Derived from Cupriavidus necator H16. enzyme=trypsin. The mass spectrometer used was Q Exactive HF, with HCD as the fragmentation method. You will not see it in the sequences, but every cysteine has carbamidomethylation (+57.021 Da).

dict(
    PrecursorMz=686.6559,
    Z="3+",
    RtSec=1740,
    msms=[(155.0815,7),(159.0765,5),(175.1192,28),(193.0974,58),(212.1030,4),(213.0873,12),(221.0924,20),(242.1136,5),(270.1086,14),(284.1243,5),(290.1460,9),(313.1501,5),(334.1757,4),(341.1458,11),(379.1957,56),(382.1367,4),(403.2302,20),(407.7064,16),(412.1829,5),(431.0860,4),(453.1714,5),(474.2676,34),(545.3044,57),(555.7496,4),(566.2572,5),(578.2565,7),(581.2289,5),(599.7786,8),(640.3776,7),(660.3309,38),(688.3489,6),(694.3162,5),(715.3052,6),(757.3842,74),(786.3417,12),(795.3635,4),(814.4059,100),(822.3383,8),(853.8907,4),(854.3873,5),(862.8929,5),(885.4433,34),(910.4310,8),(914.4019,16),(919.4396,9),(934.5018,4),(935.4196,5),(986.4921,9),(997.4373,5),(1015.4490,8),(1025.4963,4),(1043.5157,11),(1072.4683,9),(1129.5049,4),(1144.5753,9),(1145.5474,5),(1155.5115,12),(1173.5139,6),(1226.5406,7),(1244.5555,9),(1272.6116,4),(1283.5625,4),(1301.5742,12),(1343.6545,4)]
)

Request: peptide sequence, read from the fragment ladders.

The precursor ion at m/z 686.6559 carries charge 3+, so its neutral mass is 2056.946 Da.

Start at 19.018 (water plus a proton) and follow the y series from the C-terminus:
y1 175.1192: +156.1014 = R
y2 290.1460: +115.0268 = D
y3 403.2302: +113.0842 = L/I
y4 474.2676: +71.0374 = A
y5 545.3044: +71.0368 = A
y6 660.3309: +115.0265 = D
y7 757.3842: +97.0533 = P
y8 814.4059: +57.0217 = G
y9 885.4433: +71.0374 = A
y10 986.4921: +101.0488 = T
y11 1043.5157: +57.0236 = G
y13 1272.6116: +229.0959 = possibly Q + T
y14 1343.6545: +71.0429 = A
Remainder from the last y ion to MH+: 714.30 = a stretch that the mass alone does not identify

The b series goes from the N-terminus, and its starting value is a proton (1.007):
b2 221.0924: +220.0851 = possibly G + Y
b3 334.1757: +113.0833 = L/I
b 715.3052: +381.1295 = a stretch that the mass alone does not identify
b 786.3417: +71.0365 = A
b 914.4019: +128.0602 = Q
b 1015.4490: +101.0471 = T
b 1072.4683: +57.0193 = G
b 1173.5139: +101.0456 = T
b 1244.5555: +71.0416 = A
b 1301.5742: +57.0187 = G

Reading, N- to C-terminus: [gap 220.0851]L[gap 381.1295]AQTGTAGPDAALDR (unresolved stretches are given as masses). Each L may be isoleucine.

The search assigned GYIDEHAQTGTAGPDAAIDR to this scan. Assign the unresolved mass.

GY weighs 220.085, for the gap of 220.0851.
DEH weighs 381.128, for the gap of 381.1295.
Total: 2056.945 Da calculated, 2056.946 Da from the precursor.

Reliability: secure
What each peak is:
ion	m/z
GP internal	155.0815
TG internal	159.0765
y1	175.1192
a2	193.0974
PD internal	213.0873
b2	221.0924
GPD internal	270.1086
PDA internal	284.1243
y2	290.1460
b3	334.1757
AGPD internal	341.1458
y7 2+	379.1957
DEH internal	382.1367
y3	403.2302
y8 2+	407.7064
DEHA internal	453.1714
y4	474.2676
y5	545.3044
y6	660.3309
b6	715.3052
y7	757.3842
b7	786.3417
y8	814.4059
y17-H2O 2+	853.8907
y17-NH3 2+	854.3873
y17 2+	862.8929
y9	885.4433
y18-H2O 2+	910.4310
b8	914.4019
y18 2+	919.4396
y10	986.4921
b9-H2O	997.4373
b9	1015.4490
y11-H2O	1025.4963
y11	1043.5157
b10	1072.4683
b11-H2O	1155.5115
b11	1173.5139
b12-H2O	1226.5406
b12	1244.5555
y13	1272.6116
b13-H2O	1283.5625
b13	1301.5742
y14	1343.6545